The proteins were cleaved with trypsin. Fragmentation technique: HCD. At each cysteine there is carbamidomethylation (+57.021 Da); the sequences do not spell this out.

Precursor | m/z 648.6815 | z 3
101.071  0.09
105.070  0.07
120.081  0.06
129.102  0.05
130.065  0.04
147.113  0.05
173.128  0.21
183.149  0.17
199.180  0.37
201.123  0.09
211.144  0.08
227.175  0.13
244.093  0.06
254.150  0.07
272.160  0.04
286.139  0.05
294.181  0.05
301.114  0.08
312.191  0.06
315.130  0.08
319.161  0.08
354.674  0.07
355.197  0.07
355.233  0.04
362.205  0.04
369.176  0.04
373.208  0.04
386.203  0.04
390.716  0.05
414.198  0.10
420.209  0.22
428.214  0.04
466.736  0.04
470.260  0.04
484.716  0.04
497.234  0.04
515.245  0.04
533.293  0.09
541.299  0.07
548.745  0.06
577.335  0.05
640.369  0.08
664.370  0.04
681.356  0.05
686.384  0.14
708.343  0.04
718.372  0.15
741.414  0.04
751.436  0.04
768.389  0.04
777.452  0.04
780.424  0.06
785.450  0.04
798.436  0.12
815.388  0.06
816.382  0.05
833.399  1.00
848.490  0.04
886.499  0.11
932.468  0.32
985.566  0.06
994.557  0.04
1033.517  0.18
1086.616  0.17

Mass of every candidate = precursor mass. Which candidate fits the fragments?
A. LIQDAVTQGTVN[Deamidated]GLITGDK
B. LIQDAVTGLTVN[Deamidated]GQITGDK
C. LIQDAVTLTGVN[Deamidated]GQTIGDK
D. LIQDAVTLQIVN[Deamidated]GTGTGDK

Selected: B, LIQDAVTGLTVN[Deamidated]GQITGDK. Ion matches (b and y): 10 for A, 16 for B, 13 for C and 9 for D.

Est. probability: 0.99
Fragment ions:
immonium Q	101.071
y1-H2O	129.102
y1	147.113
VT-CO internal	173.128
a2	199.180
VT internal	201.123
b2	227.175
QD internal	244.093
AVT-H2O internal	254.150
AVT internal	272.160
DAV internal	286.139
N[Deamidated]GQ internal	301.114
QDA internal	315.130
y3	319.161
b3	355.233
TGLT internal	373.208
QDAV internal	414.198
y4	420.209
IQDA internal	428.214
y9++	466.736
b4	470.260
y5	533.293
b5	541.299
b6	640.369
y7	718.372
b7	741.414
b8-H2O	780.424
b8	798.436
y8-H2O	815.388
y8	833.399
y9	932.468
b10-H2O	994.557
y10	1033.517